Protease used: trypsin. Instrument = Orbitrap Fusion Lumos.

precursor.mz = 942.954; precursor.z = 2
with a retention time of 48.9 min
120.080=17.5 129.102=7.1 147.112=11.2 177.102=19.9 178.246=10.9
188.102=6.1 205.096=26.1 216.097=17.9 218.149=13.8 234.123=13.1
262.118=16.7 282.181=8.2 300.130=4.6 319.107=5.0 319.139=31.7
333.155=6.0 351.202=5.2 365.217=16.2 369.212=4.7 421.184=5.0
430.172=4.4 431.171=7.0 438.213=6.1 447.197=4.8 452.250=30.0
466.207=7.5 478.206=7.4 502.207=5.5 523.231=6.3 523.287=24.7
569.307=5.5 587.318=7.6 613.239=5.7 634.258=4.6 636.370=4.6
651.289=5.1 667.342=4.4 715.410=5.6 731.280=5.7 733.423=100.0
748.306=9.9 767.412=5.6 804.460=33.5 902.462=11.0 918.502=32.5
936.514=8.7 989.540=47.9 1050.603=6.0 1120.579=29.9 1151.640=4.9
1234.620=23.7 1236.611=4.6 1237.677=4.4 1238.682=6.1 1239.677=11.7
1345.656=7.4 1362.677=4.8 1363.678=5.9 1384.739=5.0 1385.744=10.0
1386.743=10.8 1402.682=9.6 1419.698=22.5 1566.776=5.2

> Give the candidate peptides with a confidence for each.
- GFNFGQNMANAPLASFAK | 0.99

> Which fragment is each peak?
147.112: y1, 218.149: y2, 365.217: y3, 452.250: y4, 523.287: y5, 636.370: y6, 733.423: y7, 804.460: y8, 918.502: y9, 989.540: y10, 1120.579: y11, 1234.620: y12, 1362.677: y13, 1419.698: y14, 1566.776: y15, 205.096: b2, 319.139: b3, 466.207: b4, 523.231: b5, 651.289: b6, 129.102: y1-H2O, 715.410: y7-H2O, 1345.656: y13-NH3, 1402.682: y14-NH3, 634.258: b6-NH3, 748.306: b7-NH3, 177.102: a2, 438.213: a4, 234.123: int(FN-CO), 262.118: int(FN), 282.181: int(APL), 300.130: int(GQN), 333.155: int(FGQ), 369.212: int(PLAS), 431.171: int(GQNM), 447.197: int(NFGQ), 587.318: int(PLASFA), 120.080: Imm-F, 1363.678: y13 isotope